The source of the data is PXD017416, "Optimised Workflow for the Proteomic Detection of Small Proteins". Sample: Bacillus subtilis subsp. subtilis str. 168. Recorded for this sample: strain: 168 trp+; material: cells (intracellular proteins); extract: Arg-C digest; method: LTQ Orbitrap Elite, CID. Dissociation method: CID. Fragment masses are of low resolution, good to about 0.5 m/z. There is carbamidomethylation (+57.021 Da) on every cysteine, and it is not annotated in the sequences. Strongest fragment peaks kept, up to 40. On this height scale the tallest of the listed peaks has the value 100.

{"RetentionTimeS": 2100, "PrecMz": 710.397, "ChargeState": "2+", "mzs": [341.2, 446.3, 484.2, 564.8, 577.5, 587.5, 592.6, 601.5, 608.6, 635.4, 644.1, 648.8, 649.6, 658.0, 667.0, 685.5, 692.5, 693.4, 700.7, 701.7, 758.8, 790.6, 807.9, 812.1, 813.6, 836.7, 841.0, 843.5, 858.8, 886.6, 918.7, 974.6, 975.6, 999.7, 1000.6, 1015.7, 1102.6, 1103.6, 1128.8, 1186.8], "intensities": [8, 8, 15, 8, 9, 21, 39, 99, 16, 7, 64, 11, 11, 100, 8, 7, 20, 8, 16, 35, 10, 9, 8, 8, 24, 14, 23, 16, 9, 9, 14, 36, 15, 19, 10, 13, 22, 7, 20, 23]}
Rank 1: SVESVKNVMKVLS
ID confidence: 99%
Competing matches: none
Modified residues: none; Theoretical neutral mass: 1418.7803 Da; Explained intensity: 58%; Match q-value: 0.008; From protein: Malate dehydrogenase (mdh, P49814); Protein's organism: Bacillus subtilis; Neutral mass: 1418.779 Da; Order taken from the database: V2-V5, N7-V8, L12-S13
Assignments: 446.3 -> y4, 484.2 -> b5-H2O, 577.5 -> y5, 592.6 -> b11-H2O++, 601.5 -> b11++, 608.6 -> y11-H2O++, 658.0 -> b12++ or y12-H2O++, 667.0 -> y12++, 701.7 -> precursor-H2O++, 790.6 -> y7, 843.5 -> b8, 918.7 -> y8, 974.6 -> b9, 975.6 -> b9 isotope, 999.7 -> y9-H2O, 1000.6 -> y9-H2O isotope, 1102.6 -> b10, 1103.6 -> b10 isotope